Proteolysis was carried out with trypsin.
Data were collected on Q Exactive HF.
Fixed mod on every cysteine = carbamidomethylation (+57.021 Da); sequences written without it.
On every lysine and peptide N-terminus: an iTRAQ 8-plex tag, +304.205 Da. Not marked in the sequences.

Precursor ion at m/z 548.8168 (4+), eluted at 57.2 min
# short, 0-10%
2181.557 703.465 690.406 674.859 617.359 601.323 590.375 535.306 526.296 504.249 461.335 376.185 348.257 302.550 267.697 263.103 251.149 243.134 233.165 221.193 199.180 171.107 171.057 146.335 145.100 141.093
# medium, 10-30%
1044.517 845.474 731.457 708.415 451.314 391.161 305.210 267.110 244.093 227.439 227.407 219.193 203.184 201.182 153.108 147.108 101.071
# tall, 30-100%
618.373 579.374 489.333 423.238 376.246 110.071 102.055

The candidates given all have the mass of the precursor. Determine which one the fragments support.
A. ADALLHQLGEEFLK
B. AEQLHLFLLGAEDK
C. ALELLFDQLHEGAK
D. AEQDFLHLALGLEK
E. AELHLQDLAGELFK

C, ALELLFDQLHEGAK. b and y ions matched: 2 for A, 2 for B, 11 for C, 2 for D and 3 for E.

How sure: 0.99
Peak annotations:
Q immonium	101.071
E immonium	102.055
H immonium	110.071
internal-LE	243.134
internal-DQ	244.093
internal-LH	251.149
internal-FD	263.103
internal-HE	267.110
whole tag	305.210
a1	348.257
internal-LFD	376.185
b1	376.246
internal-FDQ	391.161
y5++	423.238
y1	451.314
a2	461.335
b2	489.333
y3	579.374
a3	590.375
y8++	601.323
b3	618.373
y9++	674.859
y4-H2O	690.406
a4	703.465
y4	708.415
b4	731.457
y5	845.474